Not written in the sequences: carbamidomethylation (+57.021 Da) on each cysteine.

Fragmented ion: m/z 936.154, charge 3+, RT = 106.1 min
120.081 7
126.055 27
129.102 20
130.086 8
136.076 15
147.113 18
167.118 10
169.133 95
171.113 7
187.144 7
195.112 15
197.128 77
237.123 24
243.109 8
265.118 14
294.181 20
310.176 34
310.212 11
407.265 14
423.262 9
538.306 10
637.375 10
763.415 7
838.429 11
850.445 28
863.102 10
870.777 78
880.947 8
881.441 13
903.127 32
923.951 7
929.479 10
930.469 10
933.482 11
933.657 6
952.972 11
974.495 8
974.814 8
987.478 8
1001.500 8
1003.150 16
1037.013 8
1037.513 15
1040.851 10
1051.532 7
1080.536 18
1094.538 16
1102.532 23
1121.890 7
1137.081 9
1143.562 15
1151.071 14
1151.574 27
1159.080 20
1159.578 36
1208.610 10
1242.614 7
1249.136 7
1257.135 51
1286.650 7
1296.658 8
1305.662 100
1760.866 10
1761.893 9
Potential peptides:
#1 VPPPVIMVQNVSFRYNDSGPWIYK (0.99)
Elemental formula: C132H196N32O34S | Share of listed intensity explained: 70% | Cleavages seen: 13 of 23 | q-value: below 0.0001 | Protein: ATP-binding cassette sub-family F member 2 (LOC113499837, A0A7E5W7J7) | Taxon: Trichoplusia ni | Precursor neutral mass: 2805.440 Da | Order not shown by the fragments: Q9-D17, G19-W21
Annotated peaks: 147.113 is y1; 310.176 is y2; 423.262 is y3; 763.415 is y6; 850.445 is y7; 987.478 is y16++; 1037.013 is y17++; 1102.532 is y18++; 1159.080 is y19++; 1208.610 is y20++; 1257.135 is y21++; 838.429 is y21+++; 1305.662 is y22++; 870.777 is y22+++; 903.127 is y23+++; 197.128 is b2; 294.181 is b3; 1249.136 is b22++; 129.102 is y1-H2O; 130.086 is y1-NH3; 1296.658 is y22-H2O++; 169.133 is a2; 930.469 is precursor-NH3+++; 167.118 is internal PP-CO; 195.112 is internal PP; 243.109 is internal QN; 310.212 is internal PVI; 407.265 is internal PPVI; 538.306 is internal PPVIM; 637.375 is internal PPVIMV; 120.081 is imm F; 136.076 is imm Y; 1037.513 is y17++ M+1; 1159.578 is y19++ M+1

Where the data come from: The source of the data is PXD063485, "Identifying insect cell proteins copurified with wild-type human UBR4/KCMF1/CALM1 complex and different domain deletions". The sample originates from Trichoplusia ni. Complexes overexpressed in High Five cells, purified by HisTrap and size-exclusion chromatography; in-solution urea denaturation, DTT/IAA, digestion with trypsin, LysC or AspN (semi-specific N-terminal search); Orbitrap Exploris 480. Digestion of the proteins employed trypsin. Instrument and fragmentation method: Orbitrap Exploris 480, HCD.